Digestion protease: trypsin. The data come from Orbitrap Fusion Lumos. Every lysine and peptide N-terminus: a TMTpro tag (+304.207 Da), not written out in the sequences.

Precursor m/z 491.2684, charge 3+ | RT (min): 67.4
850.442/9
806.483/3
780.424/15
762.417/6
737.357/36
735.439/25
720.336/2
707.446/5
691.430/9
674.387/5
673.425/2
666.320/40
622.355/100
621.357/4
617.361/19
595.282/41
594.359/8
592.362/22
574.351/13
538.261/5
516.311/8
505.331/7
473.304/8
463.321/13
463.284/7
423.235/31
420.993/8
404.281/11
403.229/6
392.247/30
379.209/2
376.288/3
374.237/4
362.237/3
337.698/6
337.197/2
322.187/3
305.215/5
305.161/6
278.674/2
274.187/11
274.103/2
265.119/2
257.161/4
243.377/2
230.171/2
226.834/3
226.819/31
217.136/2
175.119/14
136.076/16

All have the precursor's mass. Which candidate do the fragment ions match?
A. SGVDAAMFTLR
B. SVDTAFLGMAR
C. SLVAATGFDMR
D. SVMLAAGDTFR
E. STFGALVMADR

SVMLAAGDTFR, choice D. b and y ions matched to peaks: 2 for A, 2 for B, 3 for C, 12 for D and 2 for E.

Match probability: 99%
Matched peaks: y(1) at 175.12, int(GDT) at 274.10, y(2)-NH3 at 305.16, cleaved tag at 305.22, y(2) at 322.19, b(1) at 392.25, y(3) at 423.24, a(2) at 463.32, b(2)-H2O at 473.30, y(4) at 538.26, a(3) at 594.36, y(5) at 595.28, b(3) at 622.36, y(6) at 666.32, a(4) at 707.45, y(7)-NH3 at 720.34, b(4) at 735.44, y(7) at 737.36, b(5) at 806.48, y(8) at 850.44
Probable second peptide in the scan: VTSVYTLEVR/3 at m/z 490.95, with y(2) at 274.19, y(3) at 403.23, b(2) at 505.33, y(4) at 516.31, b(3) at 592.36, y(5) at 617.36, b(4) at 691.43, y(6) at 780.42